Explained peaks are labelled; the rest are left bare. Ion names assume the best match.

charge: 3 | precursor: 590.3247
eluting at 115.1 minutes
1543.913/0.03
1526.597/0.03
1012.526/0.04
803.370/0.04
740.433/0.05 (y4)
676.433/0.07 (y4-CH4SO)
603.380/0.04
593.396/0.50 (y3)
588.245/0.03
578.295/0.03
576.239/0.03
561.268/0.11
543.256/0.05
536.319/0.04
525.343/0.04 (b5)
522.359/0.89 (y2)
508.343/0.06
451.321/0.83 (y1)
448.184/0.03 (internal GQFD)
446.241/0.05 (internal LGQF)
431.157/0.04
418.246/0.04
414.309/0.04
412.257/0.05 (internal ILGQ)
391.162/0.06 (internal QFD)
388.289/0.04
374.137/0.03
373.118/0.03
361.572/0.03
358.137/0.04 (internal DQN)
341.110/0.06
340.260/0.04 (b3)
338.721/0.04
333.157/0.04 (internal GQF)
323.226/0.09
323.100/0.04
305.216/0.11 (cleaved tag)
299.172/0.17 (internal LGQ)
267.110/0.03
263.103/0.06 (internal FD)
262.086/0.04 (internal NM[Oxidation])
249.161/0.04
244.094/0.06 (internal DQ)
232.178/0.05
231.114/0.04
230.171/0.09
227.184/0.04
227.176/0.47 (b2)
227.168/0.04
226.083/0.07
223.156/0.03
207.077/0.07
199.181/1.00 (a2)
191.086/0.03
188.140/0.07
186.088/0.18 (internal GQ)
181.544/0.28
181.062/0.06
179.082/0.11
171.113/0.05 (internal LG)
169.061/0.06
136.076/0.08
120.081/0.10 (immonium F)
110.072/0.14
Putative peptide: IILGQFDQNM[Oxidation]AAK[TMTpro]
Confidence in the match: 99%
Modifications: oxidation on M10 and a TMTpro tag on K13 | Molecular formula: C72[13C]7H130N18[15N]2O23S | Theoretical neutral mass: 1767.9514 Da | Error: +0.5 ppm | Cleavages seen: 7 of 12 | From protein: Gamma-aminobutyric acid type B receptor subunit 2 (Gabbr2, Q80T41) | Position in protein: 249-261 | Protein's organism: Mus musculus | Measured neutral mass: 1767.952 Da

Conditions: Material from Mus musculus was analysed. Cortex synaptic (Triton-insoluble) fraction; urea/thiourea extraction, barocycler trypsin digestion, TMTpro 16plex labelling, high-pH reversed-phase fractionation with concatenation; nanoLC C18 on Orbitrap Eclipse with FAIMS (CV -45/-60/-75), HCD MS2. Sample details: strain: Ts65Dn x B6C3F1 offspring; material: cerebral cortex synaptic fraction; extract: Triton-insoluble synaptic fraction. Protease: trypsin.